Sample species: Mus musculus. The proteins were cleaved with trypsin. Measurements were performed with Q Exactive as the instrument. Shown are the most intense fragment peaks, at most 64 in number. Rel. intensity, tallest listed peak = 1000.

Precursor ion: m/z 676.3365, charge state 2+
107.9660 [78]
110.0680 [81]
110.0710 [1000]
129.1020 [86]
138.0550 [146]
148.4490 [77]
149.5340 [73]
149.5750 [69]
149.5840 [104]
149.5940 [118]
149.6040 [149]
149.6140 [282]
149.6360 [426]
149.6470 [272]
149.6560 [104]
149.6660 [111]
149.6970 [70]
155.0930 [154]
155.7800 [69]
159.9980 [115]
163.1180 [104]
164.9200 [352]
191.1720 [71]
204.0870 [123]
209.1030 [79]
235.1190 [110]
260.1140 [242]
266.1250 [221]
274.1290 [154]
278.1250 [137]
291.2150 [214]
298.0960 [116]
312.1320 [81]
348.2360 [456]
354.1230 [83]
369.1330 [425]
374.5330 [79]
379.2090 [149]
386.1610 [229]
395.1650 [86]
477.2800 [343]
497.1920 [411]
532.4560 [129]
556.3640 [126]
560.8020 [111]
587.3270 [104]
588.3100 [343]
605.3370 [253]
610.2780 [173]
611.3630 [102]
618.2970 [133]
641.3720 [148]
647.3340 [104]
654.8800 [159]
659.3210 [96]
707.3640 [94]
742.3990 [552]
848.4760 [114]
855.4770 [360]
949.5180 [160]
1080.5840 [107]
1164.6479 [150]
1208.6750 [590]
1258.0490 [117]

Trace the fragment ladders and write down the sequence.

Precursor record: m/z 676.3365 | charge 2+ | neutral mass 1350.658 Da.

y ladder, starting at 19.018 for water plus a proton, read from the C-terminus:
y1 291.2150: +272.1972 = K(+144.10)
y2 348.2360: +57.0210 = G
y3 477.2800: +129.0440 = E
y4 605.3370: +128.0570 = Q
y5 742.3990: +137.0620 = H
y6 855.4770: +113.0780 = L/I
Between the last y ion and the whole peptide (MH+): 496.19 = a gap that this step does not resolve

The b-ion series, read from the N-terminus, with a start of 1.007 (one proton):
b(n) 369.1330: +368.1257 = a gap that this step does not resolve
b(n) 497.1920: +128.0590 = Q
b(n) 610.2780: +113.0860 = L/I

So far the sequence reads [368.1257]QLHQEGK(+144.10), with masses in place of the unread parts. L stands for leucine or isoleucine, which have the same mass.

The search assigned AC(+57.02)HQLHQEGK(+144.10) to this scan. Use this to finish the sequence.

AC(+57.02)H weighs 368.127, for the gap of 368.1257.
The whole peptide comes to 1350.658 Da, against 1350.658 measured.

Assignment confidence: high, 99%
Peak assignments:
* 110.07 = imm. H
* 742.40 = y5
* 348.24 = y2
* 369.13 = b3
* 497.19 = b4
* 855.48 = y6
* 477.28 = y3
* 588.31 = y4-NH3
* 605.34 = y4
* 291.22 = y1
* 610.28 = b5
* 379.21 = internal-HQL
* 560.80 = y8^2
* 587.33 = y4-H2O
* 395.17 = internal-HQE